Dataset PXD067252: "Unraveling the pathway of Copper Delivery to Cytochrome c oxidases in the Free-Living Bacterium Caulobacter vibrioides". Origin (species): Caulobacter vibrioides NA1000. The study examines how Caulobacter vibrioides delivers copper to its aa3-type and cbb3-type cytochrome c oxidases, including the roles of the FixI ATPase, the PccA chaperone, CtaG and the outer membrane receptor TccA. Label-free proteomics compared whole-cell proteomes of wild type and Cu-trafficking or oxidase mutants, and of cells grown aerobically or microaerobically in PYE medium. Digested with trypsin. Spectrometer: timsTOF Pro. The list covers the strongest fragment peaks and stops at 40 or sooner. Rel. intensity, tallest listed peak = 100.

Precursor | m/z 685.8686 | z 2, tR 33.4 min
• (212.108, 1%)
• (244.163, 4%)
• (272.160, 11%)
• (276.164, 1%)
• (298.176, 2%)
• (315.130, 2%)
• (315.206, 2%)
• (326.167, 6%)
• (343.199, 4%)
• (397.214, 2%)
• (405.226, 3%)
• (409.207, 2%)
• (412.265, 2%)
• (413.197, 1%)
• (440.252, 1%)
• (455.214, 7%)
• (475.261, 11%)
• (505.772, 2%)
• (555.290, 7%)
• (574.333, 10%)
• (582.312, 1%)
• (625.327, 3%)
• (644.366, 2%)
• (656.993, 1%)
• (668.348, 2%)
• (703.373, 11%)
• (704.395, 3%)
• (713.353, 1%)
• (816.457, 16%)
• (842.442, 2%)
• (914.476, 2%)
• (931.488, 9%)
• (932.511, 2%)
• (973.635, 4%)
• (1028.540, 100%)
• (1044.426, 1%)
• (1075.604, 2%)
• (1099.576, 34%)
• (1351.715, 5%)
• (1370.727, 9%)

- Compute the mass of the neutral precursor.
  The calculation (m/z − 1.00728) × 2 returns 1369.723 Da.

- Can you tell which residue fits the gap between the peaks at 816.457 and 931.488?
  gap=115.031; residue=aspartate (D); residue mass=115.027

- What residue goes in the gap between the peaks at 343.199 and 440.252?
  The step is 97.053; proline (P) has residue mass 97.053 and matches it.

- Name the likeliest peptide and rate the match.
    TGIAPDLEVAQTR, probability 99%

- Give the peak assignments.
  a3+: 244.163
b3+: 272.160
y2+: 276.164
b4+: 343.199
b5+: 440.252
internal PDLE: 455.214
y4+: 475.261
y9-H2O++: 505.772
y5+: 574.333
y6+: 703.373
y7+: 816.457
y8+: 931.488
y9+: 1028.540
y10+: 1099.576
precursor+: 1370.727